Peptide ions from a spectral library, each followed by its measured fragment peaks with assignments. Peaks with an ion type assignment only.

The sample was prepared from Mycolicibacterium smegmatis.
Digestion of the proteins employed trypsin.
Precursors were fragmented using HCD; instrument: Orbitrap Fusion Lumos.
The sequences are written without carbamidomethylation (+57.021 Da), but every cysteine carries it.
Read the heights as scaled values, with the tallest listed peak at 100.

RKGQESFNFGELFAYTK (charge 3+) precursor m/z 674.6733
{248.159, 23} y2
{262.118, 17} int(FN)
{334.676, 10} b6-H2O 2+
{408.209, 12} b7-H2O 2+
{411.222, 21} y3
{474.236, 22} b8 2+
{482.260, 25} y4
{629.326, 31} y5
{668.995, 18} precursor-NH3 3+
{742.410, 45} y6
{770.879, 10} b13 2+
{833.424, 20} b7
{871.452, 24} y7
{928.473, 100} y8
{947.466, 20} b8
{1075.539, 42} y9
P(correct): 99%

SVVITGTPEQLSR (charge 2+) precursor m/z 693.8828
{159.112, 21} a2
{187.107, 63} b2
{286.175, 89} b3
{314.206, 13} int(VIT)
{399.259, 19} b4
{729.385, 69} y6
{830.431, 21} y7
{887.453, 81} y8
{970.496, 24} y9-H2O
{988.501, 100} y9
{1083.583, 12} y10-H2O
{1101.584, 26} y10
P(correct): 99%